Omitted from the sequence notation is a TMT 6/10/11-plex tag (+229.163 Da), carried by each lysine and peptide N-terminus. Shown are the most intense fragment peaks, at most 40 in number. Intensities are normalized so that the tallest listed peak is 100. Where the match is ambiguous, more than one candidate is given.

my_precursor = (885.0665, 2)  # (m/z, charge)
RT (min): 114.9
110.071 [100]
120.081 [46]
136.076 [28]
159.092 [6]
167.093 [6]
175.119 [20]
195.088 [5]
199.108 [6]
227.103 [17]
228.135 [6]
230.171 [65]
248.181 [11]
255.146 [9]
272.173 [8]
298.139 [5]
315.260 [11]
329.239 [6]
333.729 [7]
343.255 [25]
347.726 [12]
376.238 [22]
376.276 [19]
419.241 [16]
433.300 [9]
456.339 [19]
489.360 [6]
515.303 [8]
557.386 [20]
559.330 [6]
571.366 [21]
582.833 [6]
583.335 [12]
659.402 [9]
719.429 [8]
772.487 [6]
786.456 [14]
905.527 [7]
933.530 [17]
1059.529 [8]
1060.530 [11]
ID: LLDPSAEIIVLK
P(correct): 90%
Alternative assignments: -
PTMs: only the fixed ones; Mass error: +3.9 ppm; Matched intensity: 26%; From protein: Ubiquitin carboxyl-terminal hydrolase 28 (USP28, Q96RU2); Residues: 1033-1044; Organism: Homo sapiens; Stretches of unproven order: P4-V10
What each peak is:
230.171 → cleaved tag
343.255 → b1
571.366 → b3
376.276 → y1
456.339 → b2
315.260 → a1
489.360 → y2

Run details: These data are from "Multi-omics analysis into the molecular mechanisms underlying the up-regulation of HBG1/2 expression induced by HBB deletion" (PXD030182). Taxon: Homo sapiens. Experimental condition: strain: HUDEP2; material: cells; mixed conditions: wild type and HBB knockout. Protein digestion was performed with trypsin. Measured on LTQ Orbitrap (HCD).